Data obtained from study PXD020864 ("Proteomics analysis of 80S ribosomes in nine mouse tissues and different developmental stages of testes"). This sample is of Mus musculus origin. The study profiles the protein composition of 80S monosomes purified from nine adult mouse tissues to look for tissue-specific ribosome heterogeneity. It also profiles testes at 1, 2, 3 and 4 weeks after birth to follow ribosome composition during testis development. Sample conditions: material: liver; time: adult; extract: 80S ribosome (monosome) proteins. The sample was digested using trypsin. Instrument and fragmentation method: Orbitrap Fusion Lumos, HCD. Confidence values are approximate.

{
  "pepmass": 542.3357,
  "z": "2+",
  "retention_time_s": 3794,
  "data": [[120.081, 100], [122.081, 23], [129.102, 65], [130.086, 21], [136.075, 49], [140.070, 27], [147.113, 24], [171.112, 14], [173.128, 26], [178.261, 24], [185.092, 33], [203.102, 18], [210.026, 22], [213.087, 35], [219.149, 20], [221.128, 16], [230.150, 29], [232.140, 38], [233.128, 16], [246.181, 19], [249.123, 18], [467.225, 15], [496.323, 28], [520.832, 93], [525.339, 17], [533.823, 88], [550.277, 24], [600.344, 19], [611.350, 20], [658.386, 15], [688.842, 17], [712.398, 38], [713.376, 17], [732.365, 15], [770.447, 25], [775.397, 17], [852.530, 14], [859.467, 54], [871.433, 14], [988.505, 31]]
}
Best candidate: none found
Observed mass: 1082.657 Da